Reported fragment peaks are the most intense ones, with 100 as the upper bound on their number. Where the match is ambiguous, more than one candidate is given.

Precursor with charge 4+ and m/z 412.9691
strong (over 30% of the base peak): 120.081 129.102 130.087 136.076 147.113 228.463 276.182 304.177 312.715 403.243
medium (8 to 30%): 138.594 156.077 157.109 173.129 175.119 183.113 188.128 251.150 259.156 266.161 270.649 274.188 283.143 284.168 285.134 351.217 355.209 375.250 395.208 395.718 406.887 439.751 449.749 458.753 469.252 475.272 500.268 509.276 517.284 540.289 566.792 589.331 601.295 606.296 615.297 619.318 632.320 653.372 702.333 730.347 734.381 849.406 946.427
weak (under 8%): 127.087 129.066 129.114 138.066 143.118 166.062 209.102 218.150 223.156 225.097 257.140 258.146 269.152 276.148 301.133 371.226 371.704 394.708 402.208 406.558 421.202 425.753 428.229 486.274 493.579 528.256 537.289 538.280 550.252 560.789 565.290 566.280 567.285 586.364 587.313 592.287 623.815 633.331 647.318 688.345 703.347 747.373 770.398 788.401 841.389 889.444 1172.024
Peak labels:
- y1, 147.113
- y2, 284.168
- y5, 647.318
- y6^2, 402.208
- y7^2, 458.753
- y8^2, 509.276
- y9^2, 566.792
- y10^2, 623.815
- b2, 304.177
- b3, 403.243
- b4, 517.284
- b5, 632.320
- b10^3, 406.887
- y1-H2O, 129.102
- y1-NH3, 130.087
- y2-H2O, 266.161
- y7-H2O^2, 449.749
- b4-NH3, 500.268
- b5-NH3, 615.297
- b10-NH3^2, 601.295
- a1, 129.114
- a2, 276.182
- a3, 375.250
- imm. F, 120.081
Ranking:
1) RFVNDTLRSEFHK | 0.99
Modified residues: none
Calculated monoisotopic mass: 1647.8481 Da
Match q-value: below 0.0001
Protein match: Spliceosome-associated protein CWC15 homolog (CWC15, Q9P013)
Order taken from the database: R1-F2, S9-E10

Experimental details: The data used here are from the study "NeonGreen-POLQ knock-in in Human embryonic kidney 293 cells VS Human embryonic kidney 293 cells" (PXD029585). The sample derives from Homo sapiens. Proteins were cut into peptides with trypsin. The measurements used Orbitrap Exploris 480 as the mass spectrometer and HCD for fragmentation.